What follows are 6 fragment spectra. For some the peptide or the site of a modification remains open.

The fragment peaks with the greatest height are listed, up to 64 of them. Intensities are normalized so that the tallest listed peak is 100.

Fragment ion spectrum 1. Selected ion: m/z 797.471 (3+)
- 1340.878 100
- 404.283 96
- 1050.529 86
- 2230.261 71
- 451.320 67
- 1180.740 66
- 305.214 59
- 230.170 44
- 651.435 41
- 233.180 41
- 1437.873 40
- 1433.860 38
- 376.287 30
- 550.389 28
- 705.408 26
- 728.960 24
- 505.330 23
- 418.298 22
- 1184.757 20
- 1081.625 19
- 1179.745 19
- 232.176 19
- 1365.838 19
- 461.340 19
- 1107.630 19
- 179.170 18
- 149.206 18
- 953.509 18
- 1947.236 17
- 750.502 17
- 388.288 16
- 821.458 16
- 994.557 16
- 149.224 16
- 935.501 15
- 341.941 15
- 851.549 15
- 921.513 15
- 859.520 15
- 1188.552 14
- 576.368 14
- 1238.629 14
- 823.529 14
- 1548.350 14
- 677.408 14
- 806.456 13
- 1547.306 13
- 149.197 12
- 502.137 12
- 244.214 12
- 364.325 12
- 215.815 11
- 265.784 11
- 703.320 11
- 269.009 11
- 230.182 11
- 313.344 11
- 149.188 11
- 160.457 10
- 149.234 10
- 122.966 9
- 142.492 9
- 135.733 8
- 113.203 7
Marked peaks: 451.32 (y1), 550.39 (y2), 651.44 (y3), 750.50 (y4), 851.55 (y5), 1340.88 (y7), 404.28 (b1), 505.33 (b2), 576.37 (b3), 705.41 (b4), 806.46 (b5), 935.50 (b6), 1050.53 (b7), 376.29 (a1), 305.21 (intact tag)
Rank 1: (tmtpro)-VTAETEN(deam)GK(tmtpro)TVTVK(tmtpro) [90%]
Calculated mass: 2389.3886 Da

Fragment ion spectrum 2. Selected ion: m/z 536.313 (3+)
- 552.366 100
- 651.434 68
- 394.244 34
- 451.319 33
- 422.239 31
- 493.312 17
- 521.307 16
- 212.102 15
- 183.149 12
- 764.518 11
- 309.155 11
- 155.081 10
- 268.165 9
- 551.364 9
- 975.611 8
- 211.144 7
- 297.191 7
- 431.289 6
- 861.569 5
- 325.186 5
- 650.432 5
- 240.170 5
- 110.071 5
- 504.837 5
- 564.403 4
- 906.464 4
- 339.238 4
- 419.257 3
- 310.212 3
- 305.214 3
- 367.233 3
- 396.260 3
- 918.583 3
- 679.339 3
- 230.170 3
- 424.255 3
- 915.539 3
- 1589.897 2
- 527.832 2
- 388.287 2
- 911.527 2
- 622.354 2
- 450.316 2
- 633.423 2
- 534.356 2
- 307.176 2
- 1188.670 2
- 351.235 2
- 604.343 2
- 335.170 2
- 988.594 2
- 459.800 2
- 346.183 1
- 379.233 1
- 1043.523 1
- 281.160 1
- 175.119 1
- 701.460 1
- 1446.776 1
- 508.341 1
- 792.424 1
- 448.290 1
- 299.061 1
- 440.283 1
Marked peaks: 451.32 (y1), 564.40 (y2), 701.46 (y3), 351.24 (y3²⁺), 1188.67 (y7), 419.26 (b1), 679.34 (b3), 792.42 (b4), 906.46 (b5), 1043.52 (b6), 110.07 (H immonium), 305.21 (intact tag)
Rank 1: (tmtpro)-NP(ox)M(ox)LNHLK(tmtpro) [40%]; or another sequence or form [60%]

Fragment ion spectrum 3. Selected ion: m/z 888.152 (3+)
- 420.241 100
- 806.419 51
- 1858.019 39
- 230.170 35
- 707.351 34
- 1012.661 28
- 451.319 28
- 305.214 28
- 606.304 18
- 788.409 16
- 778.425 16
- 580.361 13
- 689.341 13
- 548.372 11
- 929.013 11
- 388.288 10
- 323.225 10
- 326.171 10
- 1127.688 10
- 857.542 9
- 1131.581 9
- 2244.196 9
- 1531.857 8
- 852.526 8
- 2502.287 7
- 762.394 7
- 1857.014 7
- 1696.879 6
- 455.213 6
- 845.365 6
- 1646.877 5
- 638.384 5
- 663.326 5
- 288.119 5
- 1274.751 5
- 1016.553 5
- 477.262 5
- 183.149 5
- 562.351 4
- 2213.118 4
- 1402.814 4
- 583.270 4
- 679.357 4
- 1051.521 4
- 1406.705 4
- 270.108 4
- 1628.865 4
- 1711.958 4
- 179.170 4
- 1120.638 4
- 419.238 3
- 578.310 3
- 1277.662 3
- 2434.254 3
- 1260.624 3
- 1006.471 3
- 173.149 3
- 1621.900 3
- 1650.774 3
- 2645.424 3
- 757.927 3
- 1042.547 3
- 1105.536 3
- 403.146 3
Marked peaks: 451.32 (y1), 580.36 (y2), 1012.66 (y3), 1127.69 (y4), 1274.75 (y5), 1402.81 (y6), 1531.86 (y7), 1646.88 (y8), 1857.01 (y10), 929.01 (y10²⁺), 420.24 (b1), 477.26 (b2), 606.30 (b3), 707.35 (b4), 806.42 (b5), 1016.55 (b7), 1131.58 (b8), 1260.62 (b9), 1650.77 (b12), 562.35 (y2-H2O), 1628.87 (y8-H2O), 689.34 (b4-H2O), 788.41 (b5-H2O), 578.31 (a3), 679.36 (a4), 778.43 (a5), 270.11 (int(GET-H2O)), 288.12 (int(GET)), 326.17 (int(PID)), 455.21 (int(PIDE)), 583.27 (int(PIDEQ)), 305.21 (intact tag)
Rank 1: (tmtpro)-N(deam)GETVPIDEQFDK(tmtpro)EK(tmtpro) [99%]
Calculated mass: 2661.4319 Da | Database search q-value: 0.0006

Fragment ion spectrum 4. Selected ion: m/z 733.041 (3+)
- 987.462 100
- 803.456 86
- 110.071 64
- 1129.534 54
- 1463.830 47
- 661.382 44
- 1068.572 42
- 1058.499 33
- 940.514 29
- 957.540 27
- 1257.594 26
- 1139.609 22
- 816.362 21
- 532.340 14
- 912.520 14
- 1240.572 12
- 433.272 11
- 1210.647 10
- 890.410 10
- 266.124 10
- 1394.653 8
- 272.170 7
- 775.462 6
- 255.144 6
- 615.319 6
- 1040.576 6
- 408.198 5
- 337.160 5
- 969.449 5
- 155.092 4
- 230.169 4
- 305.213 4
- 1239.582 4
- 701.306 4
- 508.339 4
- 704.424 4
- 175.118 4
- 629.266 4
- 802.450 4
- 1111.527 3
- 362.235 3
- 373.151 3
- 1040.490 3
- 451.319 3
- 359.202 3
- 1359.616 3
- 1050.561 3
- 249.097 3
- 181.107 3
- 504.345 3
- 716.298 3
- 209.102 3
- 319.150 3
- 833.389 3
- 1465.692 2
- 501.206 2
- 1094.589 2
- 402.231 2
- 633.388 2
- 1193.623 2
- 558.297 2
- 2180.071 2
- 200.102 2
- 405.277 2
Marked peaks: 175.12 (y1), 272.17 (y2), 359.20 (y3), 558.30 (y5), 615.32 (y6), 833.39 (y7), 890.41 (y8), 987.46 (y9), 1058.50 (y10), 1129.53 (y11), 1257.59 (y12), 1394.65 (y13), 1465.69 (y14), 362.24 (b1), 433.27 (b2), 532.34 (b3), 661.38 (b4), 803.46 (b6), 940.51 (b7), 1068.57 (b8), 1139.61 (b9), 1210.65 (b10), 255.14 (y2-NH3), 816.36 (y7-NH3), 969.45 (y9-H2O), 1040.49 (y10-H2O), 1111.53 (y11-H2O), 1239.58 (y12-H2O), 1240.57 (y12-NH3), 1050.56 (b8-H2O), 1193.62 (b10-NH3), 405.28 (a2), 504.35 (a3), 633.39 (a4), 775.46 (a6), 912.52 (a7), 1040.58 (a8), 181.11 (int(AH-CO)), 200.10 (int(QA)), 209.10 (int(AH)), 266.12 (int(HQ)), 337.16 (int(AHQ)), 373.15 (int(PGW(diox))), 408.20 (int(AAHQ)), 501.21 (int(PGW(diox)GA)), 629.27 (int(PGW(diox)GAQ)), 110.07 (H immonium), 305.21 (intact tag)
Rank 1: (tmtpro)-GAVEAAHQAAPGW(diox)GAQSPR [90%]
Calculated mass: 2196.0997 Da | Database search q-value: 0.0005

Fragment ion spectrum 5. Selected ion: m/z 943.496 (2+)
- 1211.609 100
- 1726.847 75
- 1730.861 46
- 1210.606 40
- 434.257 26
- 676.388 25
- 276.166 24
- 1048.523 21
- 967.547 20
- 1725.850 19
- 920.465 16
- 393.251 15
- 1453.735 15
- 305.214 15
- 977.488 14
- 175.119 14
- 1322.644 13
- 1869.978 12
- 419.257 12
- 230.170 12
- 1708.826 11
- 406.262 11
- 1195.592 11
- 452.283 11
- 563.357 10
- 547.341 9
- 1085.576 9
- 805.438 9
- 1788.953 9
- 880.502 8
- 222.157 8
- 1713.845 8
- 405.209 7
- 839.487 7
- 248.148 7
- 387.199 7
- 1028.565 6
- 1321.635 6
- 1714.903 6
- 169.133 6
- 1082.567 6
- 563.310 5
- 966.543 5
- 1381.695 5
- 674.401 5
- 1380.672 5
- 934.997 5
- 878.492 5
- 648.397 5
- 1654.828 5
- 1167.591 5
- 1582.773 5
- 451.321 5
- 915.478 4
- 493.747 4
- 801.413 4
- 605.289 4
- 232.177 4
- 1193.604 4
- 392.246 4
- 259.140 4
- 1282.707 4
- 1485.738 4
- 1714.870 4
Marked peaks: 175.12 (y1), 276.17 (y2), 405.21 (y3), 605.29 (y5), 801.41 (y7), 1210.61 (y11), 434.26 (b1), 547.34 (b2), 676.39 (b3), 915.48 (b5), 1028.57 (b6), 1085.58 (b7), 259.14 (y2-NH3), 387.20 (y3-H2O), 1321.64 (y12-H2O), 406.26 (a1), 305.21 (intact tag)
Rank 1: (tmtpro)-ELEE(-h2o)QLGPVAEETR [75%]; or another sequence or form [25%]

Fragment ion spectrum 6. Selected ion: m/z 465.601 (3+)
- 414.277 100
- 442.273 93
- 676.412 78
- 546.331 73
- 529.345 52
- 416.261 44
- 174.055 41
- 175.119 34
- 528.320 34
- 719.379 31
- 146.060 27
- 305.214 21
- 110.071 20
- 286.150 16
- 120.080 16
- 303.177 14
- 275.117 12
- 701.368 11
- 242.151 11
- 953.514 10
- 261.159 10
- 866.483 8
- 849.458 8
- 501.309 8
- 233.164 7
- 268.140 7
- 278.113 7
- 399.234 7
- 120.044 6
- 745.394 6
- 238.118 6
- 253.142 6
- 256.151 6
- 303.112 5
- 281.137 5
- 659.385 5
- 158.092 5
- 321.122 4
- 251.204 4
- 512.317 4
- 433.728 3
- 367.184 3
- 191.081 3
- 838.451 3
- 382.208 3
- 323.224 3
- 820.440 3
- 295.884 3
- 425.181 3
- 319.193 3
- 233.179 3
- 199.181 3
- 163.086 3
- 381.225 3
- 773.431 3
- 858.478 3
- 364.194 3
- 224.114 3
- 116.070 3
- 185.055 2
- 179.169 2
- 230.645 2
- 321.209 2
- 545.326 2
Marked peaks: 175.12 (y1), 303.18 (y2), 416.26 (y3), 529.35 (y4), 676.41 (y5), 866.48 (y6), 953.51 (y7), 442.27 (b1), 719.38 (b3), 433.73 (b4²⁺), 158.09 (y1-NH3), 286.15 (y2-NH3), 399.23 (y3-NH3), 512.32 (y4-NH3), 659.39 (y5-NH3), 849.46 (y6-NH3), 256.15 (b2-H2O²⁺), 701.37 (b3-H2O), 414.28 (a1), 501.31 (a2), 233.16 (int(FL-CO)), 242.15 (int(LQ)), 261.16 (int(FL)), 278.11 (int(SW(kyn))), 425.18 (int(SW(kyn)F)), 110.07 (H immonium), 120.08 (F immonium), 305.21 (intact tag)
Rank 1: (tmtpro)-HSW(kyn)FLLQR [90%]
Calculated mass: 1393.7791 Da | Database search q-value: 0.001

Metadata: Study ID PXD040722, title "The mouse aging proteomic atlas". Taxon: Mus musculus. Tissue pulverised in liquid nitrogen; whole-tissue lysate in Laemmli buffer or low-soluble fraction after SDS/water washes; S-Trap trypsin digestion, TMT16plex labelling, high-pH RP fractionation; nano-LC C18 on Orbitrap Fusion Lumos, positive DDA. The proteins underwent trypsin digestion. Which instrument? Orbitrap Fusion Lumos.